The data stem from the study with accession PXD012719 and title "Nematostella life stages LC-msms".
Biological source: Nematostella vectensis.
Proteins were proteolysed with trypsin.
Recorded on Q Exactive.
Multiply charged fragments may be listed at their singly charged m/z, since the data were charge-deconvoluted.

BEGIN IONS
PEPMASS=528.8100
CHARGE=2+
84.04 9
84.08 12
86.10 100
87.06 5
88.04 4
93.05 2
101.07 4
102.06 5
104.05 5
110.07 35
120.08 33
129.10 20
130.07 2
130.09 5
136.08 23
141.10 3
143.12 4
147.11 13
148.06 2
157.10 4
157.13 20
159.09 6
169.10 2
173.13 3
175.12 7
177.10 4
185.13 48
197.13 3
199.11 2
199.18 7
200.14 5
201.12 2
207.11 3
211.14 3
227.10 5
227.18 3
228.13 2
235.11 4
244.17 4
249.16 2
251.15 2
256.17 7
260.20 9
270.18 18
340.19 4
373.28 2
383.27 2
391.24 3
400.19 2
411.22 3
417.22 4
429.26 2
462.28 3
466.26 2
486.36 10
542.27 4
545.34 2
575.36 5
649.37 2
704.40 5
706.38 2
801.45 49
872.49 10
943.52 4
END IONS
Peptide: IAAPEIAMIK - 0.99
Mods: none; Formula: C48H85N11O13S; Calculated mass: 1055.6049 Da; Precursor mass error: +0.5 ppm; Explained intensity: 60%; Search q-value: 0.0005; Organism: Nematostella vectensis; Measured neutral mass: 1055.605 Da; Order not shown by the fragments: I1-A2
Peak labels: 147.11 = y1 | 260.20 = y2 | 391.24 = y3 | 462.28 = y4 | 575.36 = y5 | 704.40 = y6 | 801.45 = y7 | 872.49 = y8 | 185.13 = b2 | 256.17 = b3 | 129.10 = y1-H2O | 130.09 = y1-NH3 | 157.13 = a2 | 141.10 = internal AP-CO | 169.10 = internal AP | 199.11 = internal PE-CO | 227.10 = internal PE | 340.19 = internal PEI | 411.22 = internal APEI | 429.26 = internal IAMI | 542.27 = internal PEIAM | 84.04 = imm(E-H2O) | 84.08 = imm(K-NH3) | 86.10 = imm(L/I) | 102.06 = imm(E) | 104.05 = imm(M)